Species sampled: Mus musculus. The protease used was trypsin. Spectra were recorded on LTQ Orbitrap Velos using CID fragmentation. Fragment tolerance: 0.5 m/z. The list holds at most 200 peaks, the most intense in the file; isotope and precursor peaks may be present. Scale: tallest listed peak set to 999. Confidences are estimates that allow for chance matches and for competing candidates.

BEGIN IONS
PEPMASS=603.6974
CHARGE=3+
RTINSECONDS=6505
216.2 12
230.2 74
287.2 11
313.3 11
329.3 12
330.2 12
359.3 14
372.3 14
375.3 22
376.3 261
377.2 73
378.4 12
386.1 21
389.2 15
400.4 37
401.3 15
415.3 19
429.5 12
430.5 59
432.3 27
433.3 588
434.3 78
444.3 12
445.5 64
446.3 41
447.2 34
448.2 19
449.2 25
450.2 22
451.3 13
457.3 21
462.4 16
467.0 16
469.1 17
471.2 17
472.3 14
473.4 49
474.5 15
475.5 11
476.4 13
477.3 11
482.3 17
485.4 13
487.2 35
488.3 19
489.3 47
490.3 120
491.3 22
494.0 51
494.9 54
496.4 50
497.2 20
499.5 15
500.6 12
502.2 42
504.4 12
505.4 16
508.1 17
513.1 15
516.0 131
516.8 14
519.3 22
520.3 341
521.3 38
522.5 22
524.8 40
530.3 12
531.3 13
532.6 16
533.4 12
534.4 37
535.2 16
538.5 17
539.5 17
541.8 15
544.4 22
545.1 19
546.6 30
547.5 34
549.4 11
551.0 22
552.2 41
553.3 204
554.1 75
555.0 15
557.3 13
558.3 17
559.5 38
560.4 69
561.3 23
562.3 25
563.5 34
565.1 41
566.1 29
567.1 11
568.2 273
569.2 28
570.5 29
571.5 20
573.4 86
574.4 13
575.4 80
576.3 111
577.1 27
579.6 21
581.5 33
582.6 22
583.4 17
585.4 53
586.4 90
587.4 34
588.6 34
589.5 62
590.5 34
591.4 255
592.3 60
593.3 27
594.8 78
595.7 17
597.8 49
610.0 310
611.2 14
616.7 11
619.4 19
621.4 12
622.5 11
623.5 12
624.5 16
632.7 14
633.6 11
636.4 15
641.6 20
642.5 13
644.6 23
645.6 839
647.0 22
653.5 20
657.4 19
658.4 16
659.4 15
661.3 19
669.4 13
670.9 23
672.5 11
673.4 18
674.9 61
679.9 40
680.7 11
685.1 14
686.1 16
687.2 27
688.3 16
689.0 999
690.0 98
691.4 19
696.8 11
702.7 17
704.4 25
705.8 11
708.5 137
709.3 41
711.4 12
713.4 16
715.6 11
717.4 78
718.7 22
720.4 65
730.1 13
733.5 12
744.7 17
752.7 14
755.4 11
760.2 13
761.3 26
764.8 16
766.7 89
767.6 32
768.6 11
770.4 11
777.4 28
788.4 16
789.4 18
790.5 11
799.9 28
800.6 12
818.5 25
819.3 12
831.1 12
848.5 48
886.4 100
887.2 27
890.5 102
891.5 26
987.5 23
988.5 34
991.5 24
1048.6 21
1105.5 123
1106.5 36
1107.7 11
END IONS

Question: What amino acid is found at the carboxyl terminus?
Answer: K, that is, lysine.

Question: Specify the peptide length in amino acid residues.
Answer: Residues: 14.

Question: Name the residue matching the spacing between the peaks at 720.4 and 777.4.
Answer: The separation is 57.0, consistent with glycine (G) at residue mass 57.0.

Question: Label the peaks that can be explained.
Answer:
mz,ion
376.3,y1 +K(+229.16)
433.3,y2 +G
520.3,y3 +S
591.4,y4 +A
704.4,y5 +I
818.5,y7 +GG
720.4,b4
777.4,b5 +G
890.5,b6 +L
991.5,b7 +T
1048.6,b8 +G
1105.5,b9 +G
553.3,b9++
610.0,b10++ +I
645.6,b11++ +A
689.0,b12++ +S
573.4,y4-H2O
490.3,b2-H2O
516.0,b8-H2O++
708.5,b13-H2O++
377.2,y1 13C
434.3,y2 13C
491.3,b2-H2O 13C
521.3,y3 13C
574.4,y4-H2O 13C
592.3,y4 13C
819.3,y7 13C
891.5,b6 13C
1106.5,b9 13C

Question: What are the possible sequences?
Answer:
  (+229.16)-MFLVGLTGGIASGK(+229.16) (99%)

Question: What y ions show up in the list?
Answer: y1, y2, y3, y4, y5 and y7.

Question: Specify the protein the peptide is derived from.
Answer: Dephospho-CoA kinase domain-containing protein (Dcakd, Q8BHC4), residues 1 to 14.

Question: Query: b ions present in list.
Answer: b4, b5, b6, b7, b8, b9, b10, b11 and b12.